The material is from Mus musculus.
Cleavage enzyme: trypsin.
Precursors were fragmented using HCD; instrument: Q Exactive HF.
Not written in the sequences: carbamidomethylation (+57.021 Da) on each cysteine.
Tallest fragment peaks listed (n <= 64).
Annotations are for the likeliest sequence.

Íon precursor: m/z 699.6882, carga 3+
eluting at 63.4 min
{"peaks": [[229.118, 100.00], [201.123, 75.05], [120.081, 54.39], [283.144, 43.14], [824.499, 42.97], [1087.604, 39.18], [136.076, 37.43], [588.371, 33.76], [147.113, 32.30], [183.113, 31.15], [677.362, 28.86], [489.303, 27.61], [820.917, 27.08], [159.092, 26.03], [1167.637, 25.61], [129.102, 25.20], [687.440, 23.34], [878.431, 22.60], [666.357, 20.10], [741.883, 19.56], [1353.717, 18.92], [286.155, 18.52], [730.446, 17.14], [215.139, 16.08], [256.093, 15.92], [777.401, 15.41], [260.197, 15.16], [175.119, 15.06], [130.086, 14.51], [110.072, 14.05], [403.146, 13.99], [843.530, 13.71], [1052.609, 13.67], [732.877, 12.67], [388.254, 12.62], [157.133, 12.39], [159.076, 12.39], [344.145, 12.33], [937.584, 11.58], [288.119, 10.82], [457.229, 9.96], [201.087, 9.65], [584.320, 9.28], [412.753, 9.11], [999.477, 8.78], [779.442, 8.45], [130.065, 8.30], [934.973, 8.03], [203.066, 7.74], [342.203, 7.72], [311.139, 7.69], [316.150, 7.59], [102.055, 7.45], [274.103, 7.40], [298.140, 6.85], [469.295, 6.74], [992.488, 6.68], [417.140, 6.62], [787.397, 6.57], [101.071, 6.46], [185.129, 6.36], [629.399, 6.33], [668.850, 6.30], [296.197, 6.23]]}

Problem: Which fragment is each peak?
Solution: 229.118: b2, 201.123: a2, 824.499: y8, 588.371: y6, 147.113: y1, 677.362: y12^2, 489.303: y5, 820.917: y15^2, 159.092: imm W, 1167.637: y11, 129.102: y1-H2O, 687.440: y7, 878.431: y16^2, 741.883: y13^2, 1353.717: y12, 256.093: internal DSA-H2O, 777.401: y14^2, 260.197: y2, 130.086: y1-NH3, 110.072: imm H, 403.146: internal DSAE, 1052.609: y10, 732.877: y13-H2O^2, 388.254: y4, 157.133: internal AL-CO, 159.076: internal SA, 344.145: internal DLD, 937.584: y9, 288.119: internal SAE, 457.229: b4, 201.087: internal AE, 584.320: y11^2, 412.753: y8^2, 934.973: y17^2, 203.066: internal DS, 342.203: b3, 316.150: internal LDS, 102.055: imm E, 274.103: internal DSA, 298.140: internal LDS-H2O, 469.295: y9^2, 992.488: y18^2, 417.140: internal WDD, 185.129: internal AL, 668.850: y12-NH3^2

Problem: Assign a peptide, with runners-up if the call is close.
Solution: LDLDSAEWDDIHVVTGALK
Est. probability: 99%